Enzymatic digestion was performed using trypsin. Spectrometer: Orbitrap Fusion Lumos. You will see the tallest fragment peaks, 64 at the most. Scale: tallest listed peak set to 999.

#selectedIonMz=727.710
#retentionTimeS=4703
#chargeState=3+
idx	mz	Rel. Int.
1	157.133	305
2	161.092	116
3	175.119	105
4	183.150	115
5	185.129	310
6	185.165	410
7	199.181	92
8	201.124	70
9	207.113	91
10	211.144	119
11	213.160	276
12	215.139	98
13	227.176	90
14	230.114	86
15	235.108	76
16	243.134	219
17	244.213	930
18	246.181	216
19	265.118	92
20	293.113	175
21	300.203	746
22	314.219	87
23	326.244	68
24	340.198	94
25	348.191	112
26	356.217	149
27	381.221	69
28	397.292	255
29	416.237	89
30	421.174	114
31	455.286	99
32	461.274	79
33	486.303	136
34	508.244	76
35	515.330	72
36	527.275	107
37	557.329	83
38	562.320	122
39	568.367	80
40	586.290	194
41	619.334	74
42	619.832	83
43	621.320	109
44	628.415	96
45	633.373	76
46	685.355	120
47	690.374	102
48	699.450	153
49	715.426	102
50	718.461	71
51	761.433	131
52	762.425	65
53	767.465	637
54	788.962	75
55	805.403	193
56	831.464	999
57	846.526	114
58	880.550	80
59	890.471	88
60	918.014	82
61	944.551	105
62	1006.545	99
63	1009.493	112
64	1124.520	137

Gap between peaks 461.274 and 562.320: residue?
The two peaks differ by 101.046; this matches threonine (T), residue mass 101.048.

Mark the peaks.
246.18 -> y2 +VK | 461.27 -> y4 +TN | 562.32 -> y5 +T | 690.37 -> y6 +Q | 805.40 -> y7 +D | 1009.49 -> y9 +GF | 1124.52 -> y10 +D | 213.16 -> b2 +VL | 326.24 -> b3 +L | 455.29 -> b4 +E | 568.37 -> b5 +L | 185.17 -> a2

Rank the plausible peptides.
VLLELLTQM(+15.99)DGFDQTTNVK, probability 99%

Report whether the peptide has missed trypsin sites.
No, none.

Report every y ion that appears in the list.
y2, y4, y5, y6, y7, y9 and y10.